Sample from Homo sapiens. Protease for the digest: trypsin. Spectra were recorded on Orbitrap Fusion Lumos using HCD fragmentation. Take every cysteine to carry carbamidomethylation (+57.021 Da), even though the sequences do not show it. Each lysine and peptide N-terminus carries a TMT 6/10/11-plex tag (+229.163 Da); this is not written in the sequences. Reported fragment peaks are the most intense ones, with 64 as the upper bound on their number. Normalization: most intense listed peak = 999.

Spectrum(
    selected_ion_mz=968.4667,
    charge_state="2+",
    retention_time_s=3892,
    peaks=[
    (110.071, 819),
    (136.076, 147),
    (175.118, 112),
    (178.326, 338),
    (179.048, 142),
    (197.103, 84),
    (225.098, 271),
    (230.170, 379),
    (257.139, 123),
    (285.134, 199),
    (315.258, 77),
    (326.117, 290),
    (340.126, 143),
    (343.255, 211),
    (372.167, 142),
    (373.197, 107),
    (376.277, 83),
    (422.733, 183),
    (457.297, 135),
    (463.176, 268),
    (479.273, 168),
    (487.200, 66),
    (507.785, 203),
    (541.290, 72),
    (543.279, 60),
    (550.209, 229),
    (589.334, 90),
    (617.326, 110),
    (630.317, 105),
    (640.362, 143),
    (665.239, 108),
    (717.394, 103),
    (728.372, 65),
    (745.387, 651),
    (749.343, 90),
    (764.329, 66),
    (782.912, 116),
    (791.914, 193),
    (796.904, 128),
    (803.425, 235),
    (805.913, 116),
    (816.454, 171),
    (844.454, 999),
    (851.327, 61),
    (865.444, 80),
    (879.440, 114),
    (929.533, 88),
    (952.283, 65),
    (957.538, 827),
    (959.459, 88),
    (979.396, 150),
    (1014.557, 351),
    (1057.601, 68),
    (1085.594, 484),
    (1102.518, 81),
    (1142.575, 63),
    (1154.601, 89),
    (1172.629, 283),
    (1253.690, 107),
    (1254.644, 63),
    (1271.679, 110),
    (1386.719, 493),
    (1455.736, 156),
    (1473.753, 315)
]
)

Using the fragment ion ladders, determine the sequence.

The precursor is at m/z 968.4667, its charge is 2+, and its neutral mass is 1934.919 Da.

y series, read from the C-terminus, beginning at water plus a proton (19.018):
y1 179.048: +160.030 = C(+57.02)
y2 326.117: +147.069 = F
y3 463.176: +137.059 = H
y4 550.209: +87.033 = S
y5 665.239: +115.030 = D
y? 851.327: +186.088 = possibly W, or S + V
y? 979.396: +128.069 = possibly Q, or A + G
Beyond the last y ion, up to the whole peptide (MH+): 956.53 = a gap, left open

b series, N-terminal residue first, counted from a proton (1.007):
b1 343.255: +342.248 = L/I with the terminal +229.16
b2 457.297: +114.042 = N
b3 617.326: +160.029 = C(+57.02)
b4 745.387: +128.061 = Q
b5 844.454: +99.067 = V
b6 957.538: +113.084 = L/I
b7 1014.557: +57.019 = G
b8 1085.594: +71.037 = A
b9 1172.629: +87.035 = S
b11 1386.719: +214.090 = possibly D + V
b12 1473.753: +87.034 = S
Subtract the last b ion from the whole peptide (MH+, less water): 444.16 = a gap, left open

Joining the ladders at b 1172.629 and y 665.239: 99.07 = V

It matches LNCQVIGASVDSHFC, which is 1934.918 Da by calculation. These steps cannot tell L from I.

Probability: 99%
Labelled peaks: 110.071 [immonium H] | 179.048 [y1] | 197.103 [internal SH-CO] | 225.098 [internal SH] | 230.170 [cleaved tag] | 257.139 [internal HF-CO] | 285.134 [internal HF] | 315.258 [a1] | 326.117 [y2] | 340.126 [internal DSH] | 343.255 [b1] | 372.167 [internal SHF] | 457.297 [b2] | 463.176 [y3] | 550.209 [y4] | 589.334 [a3] | 617.326 [b3] | 665.239 [y5] | 717.394 [a4] | 745.387 [b4] | 796.904 [b13-H2O++] | 805.913 [b13++] | 816.454 [a5] | 844.454 [b5] | 851.327 [y7] | 879.440 [b14++] | 957.538 [b6] | 959.459 [precursor-H2O++] | 979.396 [y9] | 1014.557 [b7] | 1057.601 [a8] | 1085.594 [b8] | 1172.629 [b9] | 1253.690 [b10-H2O] | 1386.719 [b11] | 1455.736 [b12-H2O] | 1473.753 [b12]